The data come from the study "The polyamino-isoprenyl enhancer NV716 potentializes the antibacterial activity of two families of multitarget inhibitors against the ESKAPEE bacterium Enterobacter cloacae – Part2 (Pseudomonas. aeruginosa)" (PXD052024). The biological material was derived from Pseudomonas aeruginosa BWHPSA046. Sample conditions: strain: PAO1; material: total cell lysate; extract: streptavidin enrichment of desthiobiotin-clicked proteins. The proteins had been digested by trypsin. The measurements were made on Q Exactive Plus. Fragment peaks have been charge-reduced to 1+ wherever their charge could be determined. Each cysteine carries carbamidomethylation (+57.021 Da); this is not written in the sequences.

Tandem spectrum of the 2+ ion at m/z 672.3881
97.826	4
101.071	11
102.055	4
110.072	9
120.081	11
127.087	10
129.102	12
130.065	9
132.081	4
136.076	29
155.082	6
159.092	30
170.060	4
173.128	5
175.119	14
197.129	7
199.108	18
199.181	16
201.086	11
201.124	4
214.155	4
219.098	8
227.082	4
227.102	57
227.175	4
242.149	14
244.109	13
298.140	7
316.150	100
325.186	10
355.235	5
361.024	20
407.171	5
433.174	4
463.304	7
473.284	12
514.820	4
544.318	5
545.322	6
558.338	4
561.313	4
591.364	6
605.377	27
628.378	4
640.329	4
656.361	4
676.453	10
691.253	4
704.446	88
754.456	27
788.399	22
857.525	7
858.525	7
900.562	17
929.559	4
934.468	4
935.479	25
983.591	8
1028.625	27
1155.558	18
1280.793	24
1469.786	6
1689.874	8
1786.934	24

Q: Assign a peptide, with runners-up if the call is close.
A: LQLIHVPVQPEA
Confidence: 99%

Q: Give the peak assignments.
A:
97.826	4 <?>
101.071	11 <immonium Q>
102.055	4 <immonium E>
110.072	9 <immonium H>
120.081	11 <?>
127.087	10 <?>
129.102	12 <?>
130.065	9 <?>
132.081	4 <?>
136.076	29 <?>
155.082	6 <?>
159.092	30 <?>
170.060	4 <?>
173.128	5 <?>
175.119	14 <?>
197.129	7 <?>
199.108	18 <?>
199.181	16 <?>
201.086	11 <y2-H2O>
201.124	4 <?>
214.155	4 <a2>
219.098	8 <y2>
227.082	4 <?>
227.102	57 <?>
227.175	4 <?>
242.149	14 <b2>
244.109	13 <?>
298.140	7 <y3-H2O>
316.150	100 <y3>
325.186	10 <internal-PVQ>
355.235	5 <b3>
361.024	20 <?>
407.171	5 <?>
433.174	4 <?>
463.304	7 <internal-LIHV>
473.284	12 <?>
514.820	4 <b9^2>
544.318	5 <?>
545.322	6 <?>
558.338	4 <?>
561.313	4 <?>
591.364	6 <?>
605.377	27 <b5>
628.378	4 <?>
640.329	4 <y6>
656.361	4 <?>
676.453	10 <a6>
691.253	4 <?>
704.446	88 <b6>
754.456	27 <?>
788.399	22 <?>
857.525	7 <?>
858.525	7 <?>
900.562	17 <b8>
929.559	4 <?>
934.468	4 <?>
935.479	25 <?>
983.591	8 <?>
1028.625	27 <b9>
1155.558	18 <?>
1280.793	24 <?>
1469.786	6 <?>
1689.874	8 <?>
1786.934	24 <?>

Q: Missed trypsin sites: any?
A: It has none.

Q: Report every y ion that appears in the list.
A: y2, y3 and y6.

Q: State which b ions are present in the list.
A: b2, b3, b5, b6, b8 and b9.